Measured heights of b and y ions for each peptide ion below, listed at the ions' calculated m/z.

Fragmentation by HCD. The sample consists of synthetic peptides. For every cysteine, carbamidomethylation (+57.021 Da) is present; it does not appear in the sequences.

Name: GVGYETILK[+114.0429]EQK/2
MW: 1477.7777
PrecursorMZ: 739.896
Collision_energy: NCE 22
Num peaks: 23
147.113 16 y1
157.097 5 b2
214.119 5 b3
275.171 13 y2
377.182 19 b4
404.214 25 y3
506.225 20 b5
607.272 13 b6
633.340 22 y9^2
646.352 48 y4
661.851 100 y10^2
711.385 16 y11^2
720.356 23 b7
759.436 79 y5
833.440 12 b8
872.520 32 y6
973.568 75 y7
1075.578 31 b9
1102.610 60 y8
1204.621 13 b10
1265.674 5 y9
1322.695 15 y10
1332.679 12 b11

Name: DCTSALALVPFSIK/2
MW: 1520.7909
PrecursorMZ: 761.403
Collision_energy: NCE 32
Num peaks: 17
147.113 15 y1
260.197 8 y2
276.065 26 b2
347.229 10 y3
377.113 5 b3
494.297 3 y4
535.182 6 b5
591.350 100 y5
648.266 4 b6
690.419 26 y6
719.303 8 b7
803.503 20 y7
874.540 39 y8
987.624 26 y9
1058.661 12 y10
1145.693 12 y11
1246.741 10 y12

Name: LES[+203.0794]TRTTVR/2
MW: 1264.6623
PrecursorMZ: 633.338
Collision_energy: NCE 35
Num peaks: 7
175.119 100 y1
243.134 10 b2
274.187 6 y2
476.283 19 y4
512.275 67 y7^2
992.490 7 b7
1091.558 7 b8

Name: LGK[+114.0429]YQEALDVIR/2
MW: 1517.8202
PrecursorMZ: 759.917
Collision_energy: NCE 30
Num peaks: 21
171.113 2 b2
175.119 14 y1
288.203 9 y2
387.271 20 y3
413.251 60 b3
502.298 18 y4
576.314 20 b4
615.382 16 y5
674.865 28 y10^2
686.420 36 y6
703.375 22 y11^2
704.373 8 b5
815.462 48 y7
833.415 6 b6
904.452 5 b7
943.521 70 y8
1017.536 3 b8
1106.584 100 y9
1132.563 3 b9
1348.722 2 y10
1405.743 3 y11

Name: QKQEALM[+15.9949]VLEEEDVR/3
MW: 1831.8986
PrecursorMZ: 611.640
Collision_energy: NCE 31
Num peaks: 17
175.119 22 y1
257.161 3 b2
274.187 59 y2
349.695 5 b6^2
389.214 7 y3
423.213 22 b7^2
472.747 13 b8^2
518.257 15 y4
568.269 10 y9^2
585.299 8 b5
647.299 46 y5
698.383 11 b6
776.342 100 y6
845.419 11 b7
889.426 67 y7
944.487 10 b8
988.495 34 y8

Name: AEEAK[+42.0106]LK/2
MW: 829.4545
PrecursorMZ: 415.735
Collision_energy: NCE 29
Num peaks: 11
147.113 30 y1
201.087 70 b2
251.173 4 y4^2
260.197 38 y2
286.140 4 b5^2
330.130 6 b3
430.302 29 y3
501.340 44 y4
630.382 100 y5
684.356 8 b6
759.425 12 y6

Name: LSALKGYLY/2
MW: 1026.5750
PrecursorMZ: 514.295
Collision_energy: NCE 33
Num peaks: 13
182.081 100 y1
201.123 42 b2
272.160 15 b3
295.165 23 y2
385.245 7 b4
513.340 6 b5
570.361 10 b6
643.345 41 y5
733.424 71 b7
756.429 22 y6
827.466 47 y7
846.508 20 b8
914.498 56 y8

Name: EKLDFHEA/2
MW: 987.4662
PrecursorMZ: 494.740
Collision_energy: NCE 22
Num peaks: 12
219.098 9 y2
258.145 9 b2
356.156 12 y3
371.229 14 b3
385.695 31 b6^2
430.219 24 y7^2
450.217 100 b7^2
503.225 33 y4
618.252 34 y5
731.336 94 y6
770.383 19 b6
899.426 3 b7

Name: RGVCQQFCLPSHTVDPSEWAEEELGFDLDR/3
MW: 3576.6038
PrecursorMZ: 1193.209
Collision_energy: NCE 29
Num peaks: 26
175.119 14 y1
403.230 18 y3
518.257 5 y4
575.268 5 b9^2
722.347 27 y6
735.840 14 b12^2
786.364 18 b13^2
835.431 5 y7
835.898 14 b14^2
893.412 100 b15^2
896.905 5 y15^2
964.473 9 y8
1036.445 9 b8
1049.975 9 b18^2
1093.516 9 y9
1143.015 5 b19^2
1149.529 27 b9
1215.048 5 y21^2
1222.559 9 y10
1243.055 5 b21^2
1293.596 9 y11
1333.614 14 b11
1479.675 9 y12
1785.816 5 b15
1792.802 27 y15
1907.829 9 y16

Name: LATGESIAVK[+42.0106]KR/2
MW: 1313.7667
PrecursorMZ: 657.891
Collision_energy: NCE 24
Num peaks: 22
175.119 7 y1
185.128 13 b2
286.176 6 b3
303.214 3 y2
422.274 5 y7^2
472.240 9 b5
473.319 14 y3
486.795 2 y8^2
515.306 15 y9^2
559.272 3 b6
565.830 100 y10^2
572.388 15 y4
601.349 23 y11^2
643.425 38 y5
672.356 3 b7
743.393 3 b8
756.509 15 y6
842.462 4 b9
843.541 32 y7
972.584 8 y8
1029.605 14 y9
1130.653 18 y10